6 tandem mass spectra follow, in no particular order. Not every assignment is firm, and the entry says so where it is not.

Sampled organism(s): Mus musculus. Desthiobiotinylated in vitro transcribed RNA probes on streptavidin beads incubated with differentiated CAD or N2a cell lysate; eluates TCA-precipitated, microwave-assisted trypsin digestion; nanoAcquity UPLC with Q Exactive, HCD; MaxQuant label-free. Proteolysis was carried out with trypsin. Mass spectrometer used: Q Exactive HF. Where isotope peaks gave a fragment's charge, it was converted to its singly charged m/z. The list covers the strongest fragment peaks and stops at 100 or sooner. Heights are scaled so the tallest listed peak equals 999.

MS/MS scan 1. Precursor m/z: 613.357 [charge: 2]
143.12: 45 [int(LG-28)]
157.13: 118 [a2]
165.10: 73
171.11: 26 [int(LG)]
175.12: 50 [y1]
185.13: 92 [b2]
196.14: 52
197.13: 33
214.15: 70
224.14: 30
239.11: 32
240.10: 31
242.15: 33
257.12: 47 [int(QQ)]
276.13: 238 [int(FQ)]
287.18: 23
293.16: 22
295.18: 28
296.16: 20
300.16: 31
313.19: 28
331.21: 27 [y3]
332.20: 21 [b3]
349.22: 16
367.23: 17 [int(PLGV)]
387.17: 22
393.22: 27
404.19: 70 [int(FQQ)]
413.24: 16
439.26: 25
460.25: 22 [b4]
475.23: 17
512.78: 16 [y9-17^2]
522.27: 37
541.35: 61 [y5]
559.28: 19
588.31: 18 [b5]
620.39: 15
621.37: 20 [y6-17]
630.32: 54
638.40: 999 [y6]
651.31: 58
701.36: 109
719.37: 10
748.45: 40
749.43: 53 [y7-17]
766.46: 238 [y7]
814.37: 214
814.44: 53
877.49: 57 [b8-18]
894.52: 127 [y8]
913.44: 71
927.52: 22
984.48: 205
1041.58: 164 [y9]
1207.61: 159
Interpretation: AIFQQPPLGVR
Confidence: confident
Molecular formula: C57H92N16O14
Backbone bonds with an ion: 7 of 10

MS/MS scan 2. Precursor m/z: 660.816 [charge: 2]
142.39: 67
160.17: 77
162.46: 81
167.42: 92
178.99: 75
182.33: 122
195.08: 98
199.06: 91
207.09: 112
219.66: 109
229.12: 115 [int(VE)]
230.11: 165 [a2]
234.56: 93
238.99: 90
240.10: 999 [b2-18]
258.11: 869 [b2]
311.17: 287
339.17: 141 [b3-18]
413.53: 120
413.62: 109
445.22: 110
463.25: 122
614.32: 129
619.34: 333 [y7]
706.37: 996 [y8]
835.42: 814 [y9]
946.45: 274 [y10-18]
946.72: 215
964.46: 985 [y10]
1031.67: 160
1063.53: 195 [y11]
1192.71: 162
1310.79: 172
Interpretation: EQVEESGAGSSLK
Confidence: fairly confident
Molecular formula: C53H89N15O24
Backbone bonds with an ion: 5 of 12

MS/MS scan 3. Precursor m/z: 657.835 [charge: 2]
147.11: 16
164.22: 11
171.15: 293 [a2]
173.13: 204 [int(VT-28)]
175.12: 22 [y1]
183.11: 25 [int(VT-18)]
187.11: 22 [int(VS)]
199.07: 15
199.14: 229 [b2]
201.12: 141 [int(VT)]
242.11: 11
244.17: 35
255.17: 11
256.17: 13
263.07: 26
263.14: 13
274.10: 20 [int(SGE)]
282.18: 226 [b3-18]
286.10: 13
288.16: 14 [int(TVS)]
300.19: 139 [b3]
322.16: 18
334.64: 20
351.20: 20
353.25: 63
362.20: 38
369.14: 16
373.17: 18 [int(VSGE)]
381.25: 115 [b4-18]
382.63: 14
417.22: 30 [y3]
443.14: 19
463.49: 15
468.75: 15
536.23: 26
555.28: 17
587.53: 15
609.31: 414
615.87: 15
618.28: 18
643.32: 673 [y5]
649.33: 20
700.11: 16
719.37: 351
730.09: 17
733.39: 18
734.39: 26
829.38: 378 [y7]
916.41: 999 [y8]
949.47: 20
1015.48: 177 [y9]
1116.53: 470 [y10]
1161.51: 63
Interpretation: VVTVSGEPEQNR
Confidence: confident
Molecular formula: C54H91N17O21
Backbone bonds with an ion: 7 of 11

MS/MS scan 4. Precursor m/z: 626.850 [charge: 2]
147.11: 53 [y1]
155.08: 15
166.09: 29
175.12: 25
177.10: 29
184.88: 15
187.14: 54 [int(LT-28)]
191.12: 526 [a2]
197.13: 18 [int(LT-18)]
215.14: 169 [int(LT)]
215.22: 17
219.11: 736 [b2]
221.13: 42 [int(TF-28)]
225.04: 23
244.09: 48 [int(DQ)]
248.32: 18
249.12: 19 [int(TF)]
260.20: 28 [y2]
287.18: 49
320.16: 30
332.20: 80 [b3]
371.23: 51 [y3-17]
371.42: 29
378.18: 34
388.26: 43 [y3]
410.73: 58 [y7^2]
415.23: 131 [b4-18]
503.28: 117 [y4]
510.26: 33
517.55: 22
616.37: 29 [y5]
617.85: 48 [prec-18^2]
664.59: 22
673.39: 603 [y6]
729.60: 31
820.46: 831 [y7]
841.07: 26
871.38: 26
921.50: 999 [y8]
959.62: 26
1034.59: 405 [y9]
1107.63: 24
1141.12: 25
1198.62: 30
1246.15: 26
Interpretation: FALTFGLDQIK
Confidence: tentative
Competing matches: FALTFGLDQLK - doubtful
The I/L forms fit the peaks equally well.

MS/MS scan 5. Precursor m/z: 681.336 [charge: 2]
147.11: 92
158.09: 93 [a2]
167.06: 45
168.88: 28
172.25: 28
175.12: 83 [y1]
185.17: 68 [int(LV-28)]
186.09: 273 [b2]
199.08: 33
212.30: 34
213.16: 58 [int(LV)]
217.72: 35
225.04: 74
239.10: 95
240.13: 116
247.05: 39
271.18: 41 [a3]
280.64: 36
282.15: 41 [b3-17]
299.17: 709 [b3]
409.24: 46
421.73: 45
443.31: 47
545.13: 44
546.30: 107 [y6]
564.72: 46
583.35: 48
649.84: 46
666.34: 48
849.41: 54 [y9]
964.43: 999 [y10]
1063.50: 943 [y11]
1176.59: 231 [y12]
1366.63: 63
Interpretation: NALVDSSEGSGAVR
Confidence: fairly confident
Molecular formula: C54H92N18O23
Backbone bonds with an ion: 6 of 13

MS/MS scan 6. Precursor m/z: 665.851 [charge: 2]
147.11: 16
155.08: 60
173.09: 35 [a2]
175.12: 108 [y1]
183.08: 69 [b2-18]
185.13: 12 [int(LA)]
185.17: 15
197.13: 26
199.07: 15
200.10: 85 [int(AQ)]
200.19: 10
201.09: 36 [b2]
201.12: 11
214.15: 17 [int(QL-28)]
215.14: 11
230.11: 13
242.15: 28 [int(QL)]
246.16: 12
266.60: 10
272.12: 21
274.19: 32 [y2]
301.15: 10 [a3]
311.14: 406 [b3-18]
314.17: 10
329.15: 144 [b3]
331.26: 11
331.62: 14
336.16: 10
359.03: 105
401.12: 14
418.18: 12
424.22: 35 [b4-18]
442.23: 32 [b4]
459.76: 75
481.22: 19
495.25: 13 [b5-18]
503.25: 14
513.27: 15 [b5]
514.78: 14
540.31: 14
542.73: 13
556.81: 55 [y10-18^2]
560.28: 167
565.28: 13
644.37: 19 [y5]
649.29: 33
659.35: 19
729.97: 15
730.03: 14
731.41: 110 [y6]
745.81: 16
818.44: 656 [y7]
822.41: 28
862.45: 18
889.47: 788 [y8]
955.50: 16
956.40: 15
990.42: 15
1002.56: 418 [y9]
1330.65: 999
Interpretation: EAQLASSQEIVR
Confidence: confident
Molecular formula: C55H95N17O21
Backbone bonds with an ion: 8 of 11